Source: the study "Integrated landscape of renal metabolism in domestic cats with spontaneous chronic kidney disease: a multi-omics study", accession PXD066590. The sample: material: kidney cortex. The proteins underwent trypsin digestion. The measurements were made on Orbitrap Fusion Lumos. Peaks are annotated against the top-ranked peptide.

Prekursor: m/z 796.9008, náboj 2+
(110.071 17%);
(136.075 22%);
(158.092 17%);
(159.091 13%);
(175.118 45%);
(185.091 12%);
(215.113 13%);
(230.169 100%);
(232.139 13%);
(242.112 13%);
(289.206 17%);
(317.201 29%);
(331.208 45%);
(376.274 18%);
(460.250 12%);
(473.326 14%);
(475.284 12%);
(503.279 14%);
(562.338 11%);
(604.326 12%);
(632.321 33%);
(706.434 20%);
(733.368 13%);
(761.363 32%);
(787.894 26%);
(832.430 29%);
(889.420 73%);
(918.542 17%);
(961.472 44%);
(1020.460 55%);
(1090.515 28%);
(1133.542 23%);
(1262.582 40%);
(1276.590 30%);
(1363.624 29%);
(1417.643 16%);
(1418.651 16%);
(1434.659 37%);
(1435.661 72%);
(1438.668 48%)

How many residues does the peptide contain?
Number of residues: 11.

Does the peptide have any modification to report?
Yes, this peptide carries a TMT 6/10/11-plex tag on the N-terminus.

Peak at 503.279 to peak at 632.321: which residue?
For a gap of 129.042, the match is glutamate (E), with residue mass 129.043.

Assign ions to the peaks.
158.092 is y1-NH3+, 159.091 is imm W, 175.118 is y1+, 215.113 is y2-NH3+, 230.169 is cleaved tag, 232.139 is y2+, 289.206 is a1+, 317.201 is b1+, 331.208 is y3+, 460.250 is y4+, 475.284 is a2+, 503.279 is b2+, 604.326 is a3+, 632.321 is b3+, 733.368 is a4+, 761.363 is b4+, 787.894 is p-H2O++, 832.430 is y7+, 889.420 is b5+, 961.472 is y8+, 1020.460 is b6+, 1090.515 is y9+, 1133.542 is b7+, 1262.582 is b8+, 1276.590 is y10+

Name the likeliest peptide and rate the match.
  [TMT6plex]-SWEEQMLEVGR (99%)

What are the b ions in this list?
b1, b2, b3, b4, b5, b6, b7 and b8.

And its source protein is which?
Transcription factor A, mitochondrial (TFAM, A0ABI7ZCS7), residues 258 to 268.

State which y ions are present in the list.
y1, y2, y3, y4, y7, y8, y9 and y10.

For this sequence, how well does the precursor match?
Referenced to the computed m/z of 796.9006, the error is +0.2 ppm.